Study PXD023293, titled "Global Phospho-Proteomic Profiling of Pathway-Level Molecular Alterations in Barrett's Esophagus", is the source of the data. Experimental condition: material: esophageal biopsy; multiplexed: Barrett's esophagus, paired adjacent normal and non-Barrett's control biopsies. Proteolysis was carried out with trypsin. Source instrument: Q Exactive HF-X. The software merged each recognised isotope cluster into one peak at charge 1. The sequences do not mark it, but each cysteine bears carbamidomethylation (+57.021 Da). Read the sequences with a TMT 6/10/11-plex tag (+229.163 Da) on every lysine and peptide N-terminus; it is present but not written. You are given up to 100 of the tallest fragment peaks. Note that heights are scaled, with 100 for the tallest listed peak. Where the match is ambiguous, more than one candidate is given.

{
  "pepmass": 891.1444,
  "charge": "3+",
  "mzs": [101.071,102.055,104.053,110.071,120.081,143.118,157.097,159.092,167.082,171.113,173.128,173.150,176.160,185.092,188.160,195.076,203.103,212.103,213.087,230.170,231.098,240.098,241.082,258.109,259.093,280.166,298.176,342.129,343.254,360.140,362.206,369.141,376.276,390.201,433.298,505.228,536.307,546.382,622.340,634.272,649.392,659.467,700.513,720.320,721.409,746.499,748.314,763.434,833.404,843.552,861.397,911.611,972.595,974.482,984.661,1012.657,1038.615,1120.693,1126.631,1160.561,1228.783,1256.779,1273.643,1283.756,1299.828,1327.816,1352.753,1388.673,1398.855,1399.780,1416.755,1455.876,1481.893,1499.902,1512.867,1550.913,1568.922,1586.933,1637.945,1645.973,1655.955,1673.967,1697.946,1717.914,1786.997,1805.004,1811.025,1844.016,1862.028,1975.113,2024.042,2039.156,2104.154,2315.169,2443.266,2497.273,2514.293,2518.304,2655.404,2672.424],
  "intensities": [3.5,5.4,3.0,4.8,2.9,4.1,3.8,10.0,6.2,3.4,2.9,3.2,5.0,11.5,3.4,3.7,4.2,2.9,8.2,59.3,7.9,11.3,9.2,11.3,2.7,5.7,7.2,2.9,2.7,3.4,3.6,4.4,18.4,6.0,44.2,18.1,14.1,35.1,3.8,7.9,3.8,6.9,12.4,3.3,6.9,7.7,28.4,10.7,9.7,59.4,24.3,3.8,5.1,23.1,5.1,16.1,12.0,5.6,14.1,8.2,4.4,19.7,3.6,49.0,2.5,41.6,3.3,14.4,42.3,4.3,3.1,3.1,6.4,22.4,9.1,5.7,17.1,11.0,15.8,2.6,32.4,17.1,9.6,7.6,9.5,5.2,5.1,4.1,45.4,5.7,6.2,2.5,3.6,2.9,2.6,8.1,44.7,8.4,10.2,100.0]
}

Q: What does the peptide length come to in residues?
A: Length: 15 residues.

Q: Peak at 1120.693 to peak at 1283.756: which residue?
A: Measured gap 163.063 versus residue mass 163.063: a match to tyrosine (Y).

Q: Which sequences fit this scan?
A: CDENILWLDYKNICK
Probability: 0.99

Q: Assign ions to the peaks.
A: E immonium at 102.055; W immonium at 159.092; whole tag at 230.170; a1 at 362.206; y1 at 376.276; b1 at 390.201; b2 at 505.228; y2 at 536.307; b3 at 634.272; y3 at 649.392; a4 at 720.320; b4 at 748.314; y4 at 763.434; a5 at 833.404; b5 at 861.397; b6 at 974.482; y5 at 1120.693; b7 at 1160.561; b8 at 1273.643; y6 at 1283.756; b9 at 1388.673; y9 at 1697.946; y10 at 1811.025

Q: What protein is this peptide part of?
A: Pyruvate kinase PKM (PKM, P14618), residues 152 to 166.